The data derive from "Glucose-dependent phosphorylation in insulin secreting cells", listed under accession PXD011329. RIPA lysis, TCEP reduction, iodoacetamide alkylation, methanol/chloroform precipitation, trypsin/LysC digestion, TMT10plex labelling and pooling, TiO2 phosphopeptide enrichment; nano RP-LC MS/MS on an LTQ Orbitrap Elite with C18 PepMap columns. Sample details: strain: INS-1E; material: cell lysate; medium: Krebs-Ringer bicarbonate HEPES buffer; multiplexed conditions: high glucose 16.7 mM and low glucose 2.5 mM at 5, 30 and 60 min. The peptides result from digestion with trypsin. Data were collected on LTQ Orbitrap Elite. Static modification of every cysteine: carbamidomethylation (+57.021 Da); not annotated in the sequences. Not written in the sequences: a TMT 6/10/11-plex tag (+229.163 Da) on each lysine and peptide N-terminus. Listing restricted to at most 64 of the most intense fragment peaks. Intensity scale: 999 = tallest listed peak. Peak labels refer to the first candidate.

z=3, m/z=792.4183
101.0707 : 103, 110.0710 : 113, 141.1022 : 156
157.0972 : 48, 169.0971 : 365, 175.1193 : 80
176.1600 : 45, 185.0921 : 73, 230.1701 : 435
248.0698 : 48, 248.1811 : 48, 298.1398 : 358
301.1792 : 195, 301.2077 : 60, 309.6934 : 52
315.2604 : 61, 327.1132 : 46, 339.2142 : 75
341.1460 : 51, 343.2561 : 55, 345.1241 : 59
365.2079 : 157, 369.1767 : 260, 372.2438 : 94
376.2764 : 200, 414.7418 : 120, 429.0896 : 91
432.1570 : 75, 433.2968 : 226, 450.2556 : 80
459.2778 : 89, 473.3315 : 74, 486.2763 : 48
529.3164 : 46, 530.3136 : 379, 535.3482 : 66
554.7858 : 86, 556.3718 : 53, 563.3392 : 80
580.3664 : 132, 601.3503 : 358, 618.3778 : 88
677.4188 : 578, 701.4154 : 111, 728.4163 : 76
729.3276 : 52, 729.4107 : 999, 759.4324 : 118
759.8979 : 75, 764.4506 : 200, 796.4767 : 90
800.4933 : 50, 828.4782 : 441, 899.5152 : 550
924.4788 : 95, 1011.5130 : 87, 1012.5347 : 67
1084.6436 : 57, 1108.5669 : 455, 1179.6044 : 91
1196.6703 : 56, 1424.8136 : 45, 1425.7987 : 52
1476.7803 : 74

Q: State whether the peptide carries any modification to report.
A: None.

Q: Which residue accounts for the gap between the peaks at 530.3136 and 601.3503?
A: Peak-to-peak difference 71.0367; matches alanine (A), residue mass 71.0371.

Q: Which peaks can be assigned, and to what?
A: 101.0707: imm(Q), 141.1022: internal-AP-28, 157.0972: internal-PS-28, 169.0971: internal-AP, 185.0921: internal-PS, 230.1701: whole tag, 248.0698: internal-SC, 298.1398: internal-PAE, 301.2077: b1, 327.1132: internal-PSC-18, 339.2142: y4(2+), 345.1241: internal-PSC, 369.1767: internal-APAE, 372.2438: b2, 376.2764: y1, 432.1570: internal-PSCS, 433.2968: y2, 459.2778: b3, 530.3136: b4, 554.7858: y8(2+), 563.3392: y3-17, 580.3664: y3, 601.3503: b5, 677.4188: y4, 701.4154: a6, 729.4107: b6, 764.4506: y5, 828.4782: b7, 899.5152: b8, 924.4788: y6, 1011.5130: y7, 1108.5669: y8, 1179.6044: y9

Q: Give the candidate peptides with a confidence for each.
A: {"AASAAQVAPAEAPSCSPFGK": 0.99}